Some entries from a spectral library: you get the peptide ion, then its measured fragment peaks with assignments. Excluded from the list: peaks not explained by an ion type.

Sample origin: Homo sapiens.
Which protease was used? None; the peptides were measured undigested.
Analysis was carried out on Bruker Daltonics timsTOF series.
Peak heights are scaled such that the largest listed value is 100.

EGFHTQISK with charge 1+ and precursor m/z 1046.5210
453.175 Th, 10 b4-H2O; 471.196 Th, 14 b4; 475.281 Th, 11 y4; 480.255 Th, 4 HTQI internal; 572.240 Th, 15 b5;
576.324 Th, 19 y5; 682.299 Th, 15 b6-H2O; 683.290 Th, 6 b6-NH3; 696.380 Th, 6 y6-NH3; 700.296 Th, 32 b6;
713.376 Th, 5 y6; 795.368 Th, 34 b7-H2O; 813.380 Th, 69 b7; 883.376 Th, 5 b8-NH3; 900.414 Th, 25 b8;
917.458 Th, 7 y8; 1028.509 Th, 100 prec-H2O
Confidence: confident, 99%

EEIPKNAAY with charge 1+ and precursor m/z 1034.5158
411.232 Th, 8 PKNA internal; 482.265 Th, 13 PKNAA internal; 663.342 Th, 100 y6; 683.370 Th, 3 a6; 693.352 Th, 3 b6-H2O;
694.339 Th, 11 b6-NH3; 711.358 Th, 13 b6; 765.381 Th, 8 b7-NH3; 776.427 Th, 10 y7; 782.400 Th, 23 b7;
825.437 Th, 4 a8; 835.418 Th, 2 b8-H2O; 836.403 Th, 5 b8-NH3; 853.427 Th, 14 b8; 1016.500 Th, 14 prec-H2O;
1017.475 Th, 40 prec-NH3
Confidence: confident, 99%

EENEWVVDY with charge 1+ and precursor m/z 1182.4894
373.129 Th, 5 b3; 430.167 Th, 15 NEW internal; 484.164 Th, 20 b4-H2O; 495.237 Th, 4 y4; 502.172 Th, 37 b4;
529.235 Th, 11 NEWV internal; 559.210 Th, 9 ENEW internal; 660.260 Th, 29 a5; 681.317 Th, 13 y5; 682.312 Th, 4 y5+i;
688.252 Th, 76 b5; 759.323 Th, 14 a6; 769.313 Th, 16 b6-H2O; 770.304 Th, 39 b6-NH3; 787.320 Th, 100 b6;
858.390 Th, 13 a7; 868.369 Th, 3 b7-H2O; 869.372 Th, 11 b7-NH3; 886.389 Th, 54 b7; 1001.414 Th, 27 b8;
1164.471 Th, 10 prec-H2O
Confidence: confident, 99%

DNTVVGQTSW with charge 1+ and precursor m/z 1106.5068
331.124 Th, 13 b3; 374.167 Th, 14 GQTS internal; 393.170 Th, 20 y3; 430.189 Th, 82 b4; 503.219 Th, 11 y4-H2O;
511.252 Th, 24 b5-H2O; 529.254 Th, 59 b5; 560.242 Th, 25 y5-H2O; 561.229 Th, 54 y5-NH3; 578.255 Th, 54 y5;
586.282 Th, 16 b6; 659.305 Th, 12 y6-H2O; 660.292 Th, 35 y6-NH3; 677.318 Th, 94 y6; 686.335 Th, 11 a7;
696.333 Th, 9 b7-H2O; 697.306 Th, 24 b7-NH3; 714.336 Th, 36 b7; 797.374 Th, 22 b8-H2O; 798.362 Th, 89 b8-NH3;
815.381 Th, 60 b8; 884.397 Th, 37 b9-H2O; 902.423 Th, 26 b9; 1088.476 Th, 100 prec-H2O
Confidence: confident, 99%

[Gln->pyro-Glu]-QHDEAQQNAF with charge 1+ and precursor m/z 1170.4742
364.121 Th, 5 b3; 479.212 Th, 12 y4; 493.167 Th, 15 b4; 564.198 Th, 50 b5; 590.258 Th, 7 y5-NH3;
607.274 Th, 17 y5; 664.255 Th, 13 a6; 692.258 Th, 91 b6; 803.284 Th, 7 b7-NH3; 807.361 Th, 11 y7;
820.313 Th, 63 b7; 905.359 Th, 6 y8-NH3; 916.354 Th, 3 b8-H2O; 917.329 Th, 20 b8-NH3; 934.352 Th, 76 b8;
988.373 Th, 8 b9-NH3; 1005.392 Th, 100 b9; 1152.462 Th, 16 prec-H2O; 1153.447 Th, 80 prec-NH3
Confidence: confident, 99%